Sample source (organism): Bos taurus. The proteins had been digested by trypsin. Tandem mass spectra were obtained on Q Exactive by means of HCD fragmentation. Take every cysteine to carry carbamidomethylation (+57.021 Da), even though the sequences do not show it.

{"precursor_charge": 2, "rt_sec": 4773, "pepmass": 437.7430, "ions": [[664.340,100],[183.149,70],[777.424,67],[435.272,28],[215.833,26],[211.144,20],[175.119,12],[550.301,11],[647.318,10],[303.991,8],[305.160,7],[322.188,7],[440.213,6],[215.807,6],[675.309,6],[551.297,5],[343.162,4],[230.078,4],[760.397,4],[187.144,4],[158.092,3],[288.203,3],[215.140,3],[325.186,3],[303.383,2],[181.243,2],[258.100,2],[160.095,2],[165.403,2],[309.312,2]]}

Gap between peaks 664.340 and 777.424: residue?
The spacing of 113.084 matches leucine or isoleucine (L/I), whose residue mass is 113.084.

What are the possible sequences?
PLNDIFR [confident]

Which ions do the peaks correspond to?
{"175.119": "y1", "322.188": "y2", "435.272": "y3", "550.301": "y4", "664.340": "y5", "777.424": "y6", "211.144": "b2", "325.186": "b3", "440.213": "b4", "158.092": "y1-17", "305.160": "y2-17", "647.318": "y5-17", "760.397": "y6-17", "183.149": "a2", "230.078": "int ND", "343.162": "int LND"}

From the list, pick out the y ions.
y1, y2, y3, y4, y5 and y6.